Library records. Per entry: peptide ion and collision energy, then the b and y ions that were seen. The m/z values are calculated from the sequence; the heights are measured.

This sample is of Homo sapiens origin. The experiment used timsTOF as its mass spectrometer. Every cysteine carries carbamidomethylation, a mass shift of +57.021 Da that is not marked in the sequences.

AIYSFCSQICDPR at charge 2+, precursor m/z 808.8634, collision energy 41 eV
BEGIN PEAKS
- 272.172; 59% "y2"
- 348.192; 77% "b3"
- 435.224; 85% "b4"
- 547.229; 45% "y4"
- 660.313; 80% "y5"
- 742.323; 58% "b6"
- 788.372; 21% "y6"
- 829.355; 9% "b7"
- 875.404; 80% "y7"
- 1035.435; 100% "y8"
- 1070.498; 18% "b9"
- 1182.503; 47% "y9"
- 1269.535; 52% "y10"
- 1432.598; 12% "y11"
END PEAKS

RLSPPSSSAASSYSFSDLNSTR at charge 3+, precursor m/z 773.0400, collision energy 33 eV
BEGIN PEAKS
- 363.201; 85% "b7^2"
- 477.242; 64% "y4"
- 477.754; 82% "b10^2"
- 521.270; 52% "b11^2"
- 590.326; 69% "y5"
- 595.278; 100% "y10^2"
- 638.362; 56% "b6"
- 689.833; 99% "b14^2"
- 705.353; 67% "y6"
- 717.828; 70% "y13^2"
- 792.385; 63% "y7"
- 806.884; 67% "b16^2"
- 840.379; 43% "y16^2"
- 883.463; 73% "b9"
- 939.453; 63% "y8"
- 954.500; 67% "b10"
- 1021.477; 29% "b20^2"
- 1026.485; 69% "y9"
- 1041.532; 45% "b11"
- 1189.548; 24% "y10"
- 1276.580; 53% "y11"
- 1378.660; 69% "b14"
END PEAKS

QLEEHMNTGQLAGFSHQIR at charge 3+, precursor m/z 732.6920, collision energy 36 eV
BEGIN PEAKS
- 371.193; 55% "b3"
- 416.262; 71% "y3"
- 458.243; 72% "y8^2"
- 514.785; 69% "y9^2"
- 520.727; 78% "b9^2"
- 553.320; 58% "y4"
- 578.815; 61% "y10^2"
- 584.756; 76% "b10^2"
- 607.325; 66% "y11^2"
- 637.294; 28% "b5"
- 640.353; 41% "y5"
- 676.817; 43% "b12^2"
- 705.328; 54% "b13^2"
- 787.421; 66% "y6"
- 844.442; 88% "y7"
- 848.920; 86% "y15^2"
- 882.377; 47% "b7"
- 913.442; 41% "y16^2"
- 915.480; 100% "y8"
- 977.963; 84% "y17^2"
- 1028.564; 34% "y9"
- 1034.505; 37% "y18^2"
- 1040.447; 34% "b9"
- 1168.505; 33% "b10"
- 1213.644; 9% "y11"
END PEAKS

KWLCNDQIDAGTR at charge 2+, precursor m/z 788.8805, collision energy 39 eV
BEGIN PEAKS
- 315.182; 49% "b2"
- 333.188; 47% "y3"
- 404.225; 100% "y4"
- 428.266; 89% "b3"
- 519.252; 73% "y5"
- 588.296; 47% "b4"
- 702.339; 46% "b5"
- 760.395; 34% "y7"
- 817.366; 30% "b6"
- 875.422; 38% "y8"
- 989.465; 48% "y9"
- 1149.495; 92% "y10"
- 1173.536; 40% "b9"
- 1262.579; 17% "y11"
END PEAKS